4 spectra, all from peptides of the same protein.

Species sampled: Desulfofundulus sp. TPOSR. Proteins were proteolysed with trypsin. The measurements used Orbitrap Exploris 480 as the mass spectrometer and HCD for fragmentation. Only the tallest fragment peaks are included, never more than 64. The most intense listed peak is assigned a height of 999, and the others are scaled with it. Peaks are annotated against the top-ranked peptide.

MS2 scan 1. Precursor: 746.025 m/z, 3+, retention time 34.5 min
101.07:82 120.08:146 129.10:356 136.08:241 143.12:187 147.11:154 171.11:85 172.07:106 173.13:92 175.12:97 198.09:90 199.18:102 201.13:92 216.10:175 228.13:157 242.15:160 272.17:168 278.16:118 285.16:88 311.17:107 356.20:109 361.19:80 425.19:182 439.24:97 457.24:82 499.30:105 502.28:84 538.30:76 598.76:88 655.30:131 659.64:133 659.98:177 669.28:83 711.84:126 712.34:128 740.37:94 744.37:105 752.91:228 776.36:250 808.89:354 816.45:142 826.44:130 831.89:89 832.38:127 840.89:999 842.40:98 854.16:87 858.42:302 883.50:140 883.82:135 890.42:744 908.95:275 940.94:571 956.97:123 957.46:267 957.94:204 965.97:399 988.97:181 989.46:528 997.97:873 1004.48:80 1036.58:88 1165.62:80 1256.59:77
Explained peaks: {"y1 +K": 147.11, "y2 +M": 278.16, "y3 +M[Oxidation]": 425.19, "y9++": 598.76, "y10++ +I": 655.30, "y11++ +L": 711.84, "y12++ +E": 776.36, "y13++ +E": 840.89, "y14++ +V": 890.42, "y15++ +T": 940.94, "y16++ +N": 997.97, "b3 +AGI": 242.15, "b4 +N": 356.20, "b5 +T": 457.24, "y1-H2O": 129.10, "y3-CH4SO": 361.19, "y12-CH4SO++": 744.37, "y13-CH4SO++": 808.89, "y13-H2O++": 831.89, "y13-NH3++": 832.38, "y14-CH4SO++": 858.42, "y15-CH4SO++": 908.95, "y16-CH4SO++": 965.97, "y16-H2O++": 988.97, "y16-NH3++": 989.46, "b5-H2O": 439.24, "b6-H2O": 538.30, "a2": 101.07, "int. GI-CO": 143.12, "int. GI": 171.11, "int. TV-CO": 173.13, "int. NT-H2O": 198.09, "int. TV": 201.13, "int. NT": 216.10, "int. IN": 228.13, "int. GIN": 285.16, "y11++ isotope": 712.34}
Peptide: AGINTVEELIQRNEEDM[Oxidation]MK, probability 90%; AGINTVEELIQRNEEDMM[Oxidation]K, probability 10%
Positional isomers that this scan does not fully resolve.

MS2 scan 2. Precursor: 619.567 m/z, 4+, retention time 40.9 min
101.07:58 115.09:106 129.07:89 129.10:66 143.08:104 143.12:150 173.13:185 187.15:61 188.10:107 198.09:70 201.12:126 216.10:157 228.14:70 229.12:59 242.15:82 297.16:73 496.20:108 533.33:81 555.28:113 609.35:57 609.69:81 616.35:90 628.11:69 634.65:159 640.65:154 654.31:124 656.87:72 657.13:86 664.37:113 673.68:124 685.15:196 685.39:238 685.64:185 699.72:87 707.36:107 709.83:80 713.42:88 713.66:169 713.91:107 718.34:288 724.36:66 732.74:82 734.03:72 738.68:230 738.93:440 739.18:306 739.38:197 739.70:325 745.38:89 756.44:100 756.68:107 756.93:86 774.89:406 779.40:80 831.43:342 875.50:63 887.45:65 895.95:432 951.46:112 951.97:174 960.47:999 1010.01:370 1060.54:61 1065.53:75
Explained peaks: {"y4": 533.33, "y5 +M": 664.37, "y6 +D": 779.40, "y10++": 654.31, "y11++ +Q": 718.34, "y12++ +I": 774.89, "y13++ +L": 831.43, "y14++ +E": 895.95, "y15++ +E": 960.47, "y15+++": 640.65, "y16++ +V": 1010.01, "y16+++": 673.68, "y17++ +T": 1060.54, "y17+++": 707.36, "y18+++ +N": 745.38, "b2 +AG": 129.07, "b3 +I": 242.15, "y11-NH3++": 709.83, "y14-NH3++": 887.45, "y15-H2O++": 951.46, "y15-NH3++": 951.97, "a2": 101.07, "int. TV-CO": 173.13, "int. NT-CO": 188.10, "int. NT-H2O": 198.09, "int. TV": 201.12, "int. NT": 216.10, "int. IN": 228.14, "int. VE": 229.12}
Peptide: AGINTVEELIQRNEEDMMKVR, probability 99%

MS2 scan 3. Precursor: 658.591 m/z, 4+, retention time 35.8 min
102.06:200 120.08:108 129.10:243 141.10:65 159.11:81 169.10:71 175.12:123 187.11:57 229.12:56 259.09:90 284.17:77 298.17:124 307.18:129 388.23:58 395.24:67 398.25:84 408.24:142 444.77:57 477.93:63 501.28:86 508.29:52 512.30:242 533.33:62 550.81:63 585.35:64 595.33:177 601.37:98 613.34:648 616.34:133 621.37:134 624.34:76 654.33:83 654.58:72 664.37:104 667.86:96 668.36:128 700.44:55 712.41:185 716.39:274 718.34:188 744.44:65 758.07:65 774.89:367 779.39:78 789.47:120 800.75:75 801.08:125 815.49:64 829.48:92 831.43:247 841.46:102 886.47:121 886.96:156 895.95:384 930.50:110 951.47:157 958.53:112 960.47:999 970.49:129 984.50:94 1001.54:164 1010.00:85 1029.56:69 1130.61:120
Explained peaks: {"y1 +R": 175.12, "y4 +MKV": 533.33, "y5 +M": 664.37, "y6 +D": 779.39, "y11++": 718.34, "y12++ +I": 774.89, "y13++ +L": 831.43, "y14++ +E": 895.95, "y15++ +E": 960.47, "y16++ +V": 1010.00, "b4": 398.25, "b5 +N": 512.30, "b6 +T": 613.34, "b6++": 307.18, "b7 +V": 712.41, "b8 +E": 841.46, "b9 +E": 970.49, "b17++": 984.50, "y15-H2O++": 951.47, "b6-H2O": 595.33, "b6-H2O++": 298.17, "a6": 585.35, "precursor-NH3++++": 654.33, "int. VE": 229.12, "int. EE": 259.09, "imm. E": 102.06, "precursor-NH3++++ isotope": 654.58}
Peptide: RAGINTVEELIQRNEEDMMKVR, probability 99%

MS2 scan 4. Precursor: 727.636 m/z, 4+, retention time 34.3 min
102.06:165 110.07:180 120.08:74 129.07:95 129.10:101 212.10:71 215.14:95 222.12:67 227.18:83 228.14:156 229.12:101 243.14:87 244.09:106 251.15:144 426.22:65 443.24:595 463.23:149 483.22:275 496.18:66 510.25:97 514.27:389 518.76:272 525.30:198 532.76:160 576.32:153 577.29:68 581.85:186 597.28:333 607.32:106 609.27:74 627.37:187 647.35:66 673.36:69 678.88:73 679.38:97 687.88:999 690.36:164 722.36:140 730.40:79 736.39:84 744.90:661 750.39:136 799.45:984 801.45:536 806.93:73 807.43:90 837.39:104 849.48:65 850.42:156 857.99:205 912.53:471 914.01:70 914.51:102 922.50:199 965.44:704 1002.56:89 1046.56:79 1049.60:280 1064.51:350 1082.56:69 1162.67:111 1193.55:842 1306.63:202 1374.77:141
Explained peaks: {"y4": 443.24, "y4++": 222.12, "y5 +A": 514.27, "y6 +L": 627.37, "y8 +AT": 799.45, "y9 +I": 912.53, "y10 +H": 1049.60, "y10++": 525.30, "y11 +L": 1162.67, "y11++": 581.85, "y13 +PD": 1374.77, "y13++": 687.88, "y14++ +N": 744.90, "y15++ +L": 801.45, "y16++ +I": 857.99, "y17++ +E": 922.50, "b2 +AG": 129.07, "b3 +D": 244.09, "b6 +IIH": 607.32, "b7 +D": 722.36, "b9 +QD": 965.44, "b9++": 483.22, "b10 +V": 1064.51, "b10++": 532.76, "b11 +E": 1193.55, "b11++": 597.28, "b12 +I": 1306.63, "y4-NH3": 426.22, "y13-H2O++": 678.88, "y14-NH3++": 736.39, "y16-NH3++": 849.48, "int. NP": 212.10, "int. TL": 215.14, "int. II": 227.18, "int. LN": 228.14, "int. DI": 229.12, "int. EI": 243.14, "int. IH": 251.15, "int. PDLH": 463.23, "int. HDQD": 496.18, "int. PDLHI": 576.32, "int. PDLHIA": 647.35, "imm. E": 102.06, "imm. H": 110.07, "y13-H2O++ isotope": 679.38}
Peptide: AGDIIHDQDVEILNPDLHIATLAPNGR, probability 99%

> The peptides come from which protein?
DNA-directed RNA polymerase subunit alpha (rpoA, A0A1M6GAI9, Desulfofundulus thermosubterraneus).

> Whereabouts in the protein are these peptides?
AGDIIHDQDVEILNPDLHIATLAPNGR (109-135), RAGINTVEELIQRNEEDMMKVR (268-289), AGINTVEELIQRNEEDMMK (269-287), AGINTVEELIQRNEEDMMKVR (269-289).

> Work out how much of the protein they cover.
They account for 49 of the protein's 315 residues (16%).